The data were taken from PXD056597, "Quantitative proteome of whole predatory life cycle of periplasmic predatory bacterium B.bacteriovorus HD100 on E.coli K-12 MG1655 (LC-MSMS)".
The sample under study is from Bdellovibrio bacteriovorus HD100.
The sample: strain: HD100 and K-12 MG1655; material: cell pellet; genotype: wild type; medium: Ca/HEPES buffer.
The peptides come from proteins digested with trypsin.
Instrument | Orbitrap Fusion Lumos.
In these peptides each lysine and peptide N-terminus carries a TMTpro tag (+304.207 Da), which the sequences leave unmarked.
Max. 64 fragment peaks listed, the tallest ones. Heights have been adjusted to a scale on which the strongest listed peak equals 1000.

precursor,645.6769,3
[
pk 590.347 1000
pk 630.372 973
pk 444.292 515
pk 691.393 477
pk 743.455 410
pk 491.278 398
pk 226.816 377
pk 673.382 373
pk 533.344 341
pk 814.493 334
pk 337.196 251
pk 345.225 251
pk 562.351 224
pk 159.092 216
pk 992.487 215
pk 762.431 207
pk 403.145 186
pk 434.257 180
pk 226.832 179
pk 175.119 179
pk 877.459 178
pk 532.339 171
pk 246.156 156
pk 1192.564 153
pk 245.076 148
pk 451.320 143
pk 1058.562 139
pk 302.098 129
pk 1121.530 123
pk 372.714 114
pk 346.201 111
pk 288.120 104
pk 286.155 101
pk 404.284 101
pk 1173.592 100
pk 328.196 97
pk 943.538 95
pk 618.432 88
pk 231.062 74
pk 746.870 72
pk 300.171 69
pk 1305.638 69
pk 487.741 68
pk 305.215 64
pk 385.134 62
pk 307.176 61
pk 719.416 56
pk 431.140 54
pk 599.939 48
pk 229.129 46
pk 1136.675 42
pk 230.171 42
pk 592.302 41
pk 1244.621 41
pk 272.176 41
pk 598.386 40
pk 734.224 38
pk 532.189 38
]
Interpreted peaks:
mz,ion
159.092,imm W
175.119,y1
229.129,y2-NH3
231.062,internal DD
245.076,internal DE
246.156,y2
272.176,internal LW-CO
286.155,internal WV
288.120,internal TAD
300.171,internal LW
302.098,internal ADD
305.215,intact tag
307.176,y5-NH3++
328.196,y3-NH3
345.225,y3
403.145,internal TADD
431.140,internal ADDE
434.257,b1
444.292,y4
491.278,b2
562.351,a3
590.347,b3
630.372,y5
673.382,b4-H2O
691.393,b4
743.455,y6
762.431,b5
814.493,y7
877.459,b6
943.538,y8
992.487,b7
1058.562,y9
1121.530,b8
1173.592,y10
1192.564,b9
1244.621,y11
1305.638,b10
Best candidate: EGVTADDEALWVVAR
Assignment confidence: very high, 99%
Other contenders: -
PTMs: only the fixed ones
Calculated mass: 1934.0070 Da
Mass error: +1.0 ppm
Matched intensity: 77%
Bond coverage: 14 of 14
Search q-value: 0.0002
Taxon: Bdellovibrio bacteriovorus